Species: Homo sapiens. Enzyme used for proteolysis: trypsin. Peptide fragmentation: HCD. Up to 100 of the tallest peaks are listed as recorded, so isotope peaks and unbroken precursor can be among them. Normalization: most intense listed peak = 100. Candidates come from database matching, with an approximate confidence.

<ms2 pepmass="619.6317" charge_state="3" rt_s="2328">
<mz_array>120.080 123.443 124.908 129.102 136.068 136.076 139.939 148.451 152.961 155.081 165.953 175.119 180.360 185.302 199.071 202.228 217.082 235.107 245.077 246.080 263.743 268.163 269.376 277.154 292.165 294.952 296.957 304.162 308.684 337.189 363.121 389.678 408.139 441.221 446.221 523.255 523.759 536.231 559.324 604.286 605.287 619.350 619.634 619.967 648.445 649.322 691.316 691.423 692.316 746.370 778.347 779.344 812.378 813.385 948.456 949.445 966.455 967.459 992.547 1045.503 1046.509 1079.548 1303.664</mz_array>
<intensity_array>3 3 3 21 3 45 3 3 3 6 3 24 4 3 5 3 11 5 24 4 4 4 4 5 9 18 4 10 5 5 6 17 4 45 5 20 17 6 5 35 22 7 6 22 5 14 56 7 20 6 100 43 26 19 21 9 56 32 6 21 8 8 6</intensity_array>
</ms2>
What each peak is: 778.347 (y6) | 966.455 (b8) | 691.316 (y5) | 136.076 (Y immonium) | 441.221 (y3) | 779.344 (y6 M+1) | 604.286 (y4) | 967.459 (b8 M+1) | 812.378 (b6) | 245.077 (b2) | 175.119 (y1) | 605.287 (y4 M+1) | 948.456 (y8) | 1045.503 (y9) | 523.255 (y9²⁺) | 692.316 (y5 M+1) | 813.385 (b6 M+1) | 523.759 (y9²⁺ M+1) | 389.678 (y6²⁺) | 649.322 (b5) | 217.082 (a2) | 304.162 (y2) | 949.445 (b8-NH3) | 292.165 (int(YK)) | 1046.509 (y9 M+1) | 1079.548 (b9) | 536.231 (b4) | 1303.664 (y11-H2O) | 155.081 (int(PG)) | 619.634 (prec³⁺) | 446.221 (y7²⁺) | 277.154 (int(LY)) | 408.139 (b3) | 268.163 (int(PGL)) | 246.080 (b2 M+1)
Hits:
1. N(+0.98)EYKLYPGLSSYHER [very strong]
Mods: deamidation on N1
Calculated monoisotopic mass: 1855.8741 Da
Taxon: Homo sapiens
Neutral mass: 1855.873 Da